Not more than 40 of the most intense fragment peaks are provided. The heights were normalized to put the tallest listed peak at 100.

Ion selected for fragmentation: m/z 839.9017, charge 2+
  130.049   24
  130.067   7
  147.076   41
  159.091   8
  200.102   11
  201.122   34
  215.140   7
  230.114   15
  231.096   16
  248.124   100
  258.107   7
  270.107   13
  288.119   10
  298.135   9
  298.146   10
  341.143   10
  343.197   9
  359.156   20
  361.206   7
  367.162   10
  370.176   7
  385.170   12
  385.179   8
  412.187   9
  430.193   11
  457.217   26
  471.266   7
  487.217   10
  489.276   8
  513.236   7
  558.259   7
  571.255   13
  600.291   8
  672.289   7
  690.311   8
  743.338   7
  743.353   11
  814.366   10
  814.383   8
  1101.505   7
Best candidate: EAASAAGVVGGM(+15.99)VDSITQ
Match confidence: probable, 90%
PTMs: oxidation on M12
Precursor mass error: +0.5 ppm
Bonds covered: 5 of 17
Organism: Homo sapiens
Residues whose order the peaks leave open: E1-S4, A6-S15
Fragment annotation:
y1-NH3+	130.049
y1+	147.076
internal-AAG	200.102
internal-SI	201.122
internal-IT	215.140
y2-H2O+	230.114
y2-NH3+	231.096
y2+	248.124
b4-H2O+	341.143
y3-H2O+	343.197
b4+	359.156
y3+	361.206
b5-H2O+	412.187
b5+	430.193

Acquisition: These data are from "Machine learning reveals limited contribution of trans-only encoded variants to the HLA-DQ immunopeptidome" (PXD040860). The biological material was derived from Homo sapiens. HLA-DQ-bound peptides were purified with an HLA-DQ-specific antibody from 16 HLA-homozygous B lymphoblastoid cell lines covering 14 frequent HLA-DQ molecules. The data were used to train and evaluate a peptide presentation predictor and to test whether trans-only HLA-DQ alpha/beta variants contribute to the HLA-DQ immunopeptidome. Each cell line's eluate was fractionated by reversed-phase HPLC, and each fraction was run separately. The sample: run type: fraction series; strain: IHW09090; material: HLA-homozygous B lymphoblastoid cells; medium: RPMI with 15% fetal bovine serum and sodium pyruvate; extract: HLA-DQ-bound peptides (SPVL3 antibody affinity eluate); fraction: RP-HPLC fraction 22. No digest: the peptides were measured without adding a protease. MS instrument: TripleTOF 5600.